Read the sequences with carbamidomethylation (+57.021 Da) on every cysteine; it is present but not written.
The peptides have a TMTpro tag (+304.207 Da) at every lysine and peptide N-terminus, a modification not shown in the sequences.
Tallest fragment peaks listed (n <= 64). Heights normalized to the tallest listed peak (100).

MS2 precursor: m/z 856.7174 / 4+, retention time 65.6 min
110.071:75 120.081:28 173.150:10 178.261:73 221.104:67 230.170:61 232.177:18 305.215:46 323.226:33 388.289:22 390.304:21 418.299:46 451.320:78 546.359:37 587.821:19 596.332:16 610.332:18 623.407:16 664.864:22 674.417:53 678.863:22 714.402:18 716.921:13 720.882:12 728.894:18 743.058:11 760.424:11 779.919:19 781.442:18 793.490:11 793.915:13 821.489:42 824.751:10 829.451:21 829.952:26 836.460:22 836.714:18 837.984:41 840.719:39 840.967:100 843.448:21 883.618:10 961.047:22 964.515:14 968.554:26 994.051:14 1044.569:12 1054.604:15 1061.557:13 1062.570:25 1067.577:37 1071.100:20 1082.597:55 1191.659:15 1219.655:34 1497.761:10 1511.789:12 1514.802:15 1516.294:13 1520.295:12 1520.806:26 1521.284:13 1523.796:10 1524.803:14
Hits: {"LQQFFNHHM[+15.9949]FVLEQEEYKK": 0.99}
PTMs: oxidation on M9
Monoisotopic mass: 3422.8267 Da
Error: +4.0 ppm
Cleavages seen: 14 of 18
Order not shown by the fragments: F10-V11, Q14-Y17
Peak assignments:
m/z 110.07: immonium H
m/z 120.08: immonium F
m/z 305.22: tag ion
m/z 390.30: a1
m/z 418.30: b1
m/z 451.32: y1
m/z 546.36: b2
m/z 610.33: b7++
m/z 674.42: b3
m/z 678.86: b8++
m/z 716.92: y6++
m/z 781.44: y7++
m/z 793.49: a4
m/z 821.49: b4
m/z 837.98: y8++
m/z 840.72: precursor-CH4SO++++
m/z 840.97: precursor-CH4SO++++ M+1
m/z 883.62: y2
m/z 961.05: y10++
m/z 968.55: b5
m/z 1054.60: a6
m/z 1082.60: b6
m/z 1191.66: a7
m/z 1219.66: b7

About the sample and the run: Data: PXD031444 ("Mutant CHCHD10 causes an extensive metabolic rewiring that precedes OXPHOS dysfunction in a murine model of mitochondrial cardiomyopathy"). The sample was taken from Mus musculus. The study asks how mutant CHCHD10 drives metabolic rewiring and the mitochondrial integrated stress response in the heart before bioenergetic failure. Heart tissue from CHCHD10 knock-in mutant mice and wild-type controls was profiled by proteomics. Conditions of this sample: material: heart. The digesting enzyme was trypsin. Spectra were recorded on Orbitrap Fusion Lumos using HCD fragmentation.